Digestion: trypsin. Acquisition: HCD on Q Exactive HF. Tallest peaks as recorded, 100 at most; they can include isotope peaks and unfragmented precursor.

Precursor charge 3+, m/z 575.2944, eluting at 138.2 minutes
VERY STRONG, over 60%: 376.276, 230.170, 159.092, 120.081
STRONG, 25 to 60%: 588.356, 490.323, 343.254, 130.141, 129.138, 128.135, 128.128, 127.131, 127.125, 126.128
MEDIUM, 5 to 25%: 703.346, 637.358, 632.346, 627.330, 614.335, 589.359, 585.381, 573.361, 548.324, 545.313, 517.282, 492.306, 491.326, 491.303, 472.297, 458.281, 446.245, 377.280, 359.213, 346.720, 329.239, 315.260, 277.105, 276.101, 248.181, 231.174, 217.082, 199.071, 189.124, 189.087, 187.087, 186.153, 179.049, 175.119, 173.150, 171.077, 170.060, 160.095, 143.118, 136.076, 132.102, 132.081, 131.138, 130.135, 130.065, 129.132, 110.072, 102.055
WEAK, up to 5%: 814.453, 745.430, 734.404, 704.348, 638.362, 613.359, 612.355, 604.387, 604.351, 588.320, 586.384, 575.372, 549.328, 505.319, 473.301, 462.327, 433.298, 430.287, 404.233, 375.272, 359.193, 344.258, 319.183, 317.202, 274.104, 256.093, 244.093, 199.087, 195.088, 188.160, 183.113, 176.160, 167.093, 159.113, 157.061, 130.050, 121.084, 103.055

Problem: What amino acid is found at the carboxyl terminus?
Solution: Lysine (K).

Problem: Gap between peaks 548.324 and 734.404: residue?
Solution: Gap 186.080: tryptophan (W), residue mass 186.079.

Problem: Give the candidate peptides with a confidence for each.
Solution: [TMT6plex]-SEAADTWWGDK[TMT6plex]
ID confidence: 99%

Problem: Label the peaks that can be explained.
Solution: 159.092 imm. W | 376.276 y1 | 230.170 whole tag | 130.141 reporter | 126.128 reporter | 129.138 reporter | 127.125 reporter | 127.131 reporter | 128.135 reporter | 128.128 reporter | 548.324 y3 | 491.303 y2 | 131.138 reporter | 377.280 y1+i | 703.346 b5 | 129.132 reporter | 492.306 y2+i | 231.174 whole tag+i | 160.095 imm. W+i | 102.055 imm. E | 446.245 b2 | 517.282 b3 | 130.135 reporter | 588.320 b4 | 549.328 y3+i | 317.202 b1 | 734.404 y4 | 359.193 y4-17^2 | 704.348 b5+i